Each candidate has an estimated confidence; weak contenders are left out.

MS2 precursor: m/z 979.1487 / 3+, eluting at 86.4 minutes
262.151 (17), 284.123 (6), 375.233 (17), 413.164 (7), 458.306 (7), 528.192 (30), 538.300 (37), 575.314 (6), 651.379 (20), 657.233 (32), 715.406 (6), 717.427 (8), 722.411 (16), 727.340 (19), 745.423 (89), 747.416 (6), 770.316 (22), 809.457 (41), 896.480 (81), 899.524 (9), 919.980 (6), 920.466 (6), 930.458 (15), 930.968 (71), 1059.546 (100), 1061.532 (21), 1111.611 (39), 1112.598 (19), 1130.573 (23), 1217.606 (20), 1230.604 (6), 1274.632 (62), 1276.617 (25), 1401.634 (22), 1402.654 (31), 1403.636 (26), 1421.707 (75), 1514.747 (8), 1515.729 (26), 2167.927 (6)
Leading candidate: KFEGLGIPADEDEIFGSAYSSAIYISR
ID confidence: 99%
Runners-up: -
Precursor mass error: -1.5 ppm; Cleavages seen: 15 of 26; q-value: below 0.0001; Order not fixed by the main ion series: K1-L5, G6-I7, P8-E13, S26-R27
Fragment matches:
262.151: y2
284.123: internal PAD
375.233: y3
413.164: internal PADE
528.192: internal PADED
538.300: y4
575.314: b5
651.379: y5
657.233: internal PADEDE
717.427: a7
722.411: y6
745.423: b7
809.457: y7
896.480: y8
1059.546: y9
1130.573: y10
1217.606: y11
1274.632: y12
1401.634: b13
1421.707: y13
1514.747: b14

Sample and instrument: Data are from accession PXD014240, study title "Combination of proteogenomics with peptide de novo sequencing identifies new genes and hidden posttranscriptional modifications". Derived from Sordaria macrospora. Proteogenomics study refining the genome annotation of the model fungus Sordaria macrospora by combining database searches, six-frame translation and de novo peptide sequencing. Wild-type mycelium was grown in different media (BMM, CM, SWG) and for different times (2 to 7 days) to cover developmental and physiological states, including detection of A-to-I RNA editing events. The sample: strain: R19027 (wild type); genotype: wild type; genome: PRJNA391581; material: mycelium; time: 7 days; medium: BMM liquid medium; method: trypsin digestion, pH 8. The digestion used trypsin.